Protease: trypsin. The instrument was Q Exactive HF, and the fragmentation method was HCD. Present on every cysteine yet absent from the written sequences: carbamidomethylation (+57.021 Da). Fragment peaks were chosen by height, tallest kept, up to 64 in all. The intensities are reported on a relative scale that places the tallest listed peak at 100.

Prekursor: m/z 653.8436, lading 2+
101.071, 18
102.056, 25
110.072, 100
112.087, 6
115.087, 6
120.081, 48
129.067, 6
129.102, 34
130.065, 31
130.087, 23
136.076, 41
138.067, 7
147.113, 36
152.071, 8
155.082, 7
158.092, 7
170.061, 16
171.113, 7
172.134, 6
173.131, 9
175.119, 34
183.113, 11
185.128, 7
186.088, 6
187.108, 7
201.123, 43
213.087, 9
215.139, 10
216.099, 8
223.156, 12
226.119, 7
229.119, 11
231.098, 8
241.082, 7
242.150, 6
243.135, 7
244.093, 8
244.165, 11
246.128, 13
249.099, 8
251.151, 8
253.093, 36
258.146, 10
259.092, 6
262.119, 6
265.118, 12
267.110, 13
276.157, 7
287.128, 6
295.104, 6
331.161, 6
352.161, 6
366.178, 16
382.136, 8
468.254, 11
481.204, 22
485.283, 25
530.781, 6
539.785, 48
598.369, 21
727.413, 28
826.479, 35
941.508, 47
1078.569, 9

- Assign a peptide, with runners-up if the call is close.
  VEHDVELPNVR - 0.99

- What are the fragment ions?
  102.056 (imm E) | 110.072 (imm H) | 112.087 (imm R-NH3) | 158.092 (y1-NH3) | 175.119 (y1) | 201.123 (a2) | 215.139 (int EL-CO) | 229.119 (b2) | 243.135 (int EL) | 249.099 (int EH-H2O) | 253.093 (int HD) | 267.110 (int EH) | 352.161 (int HDV) | 366.178 (b3) | 382.136 (int EHD) | 468.254 (y4-NH3) | 481.204 (b4) | 485.283 (y4) | 530.781 (y9-H2O²⁺) | 539.785 (y9²⁺) | 598.369 (y5) | 727.413 (y6) | 826.479 (y7) | 941.508 (y8) | 1078.569 (y9)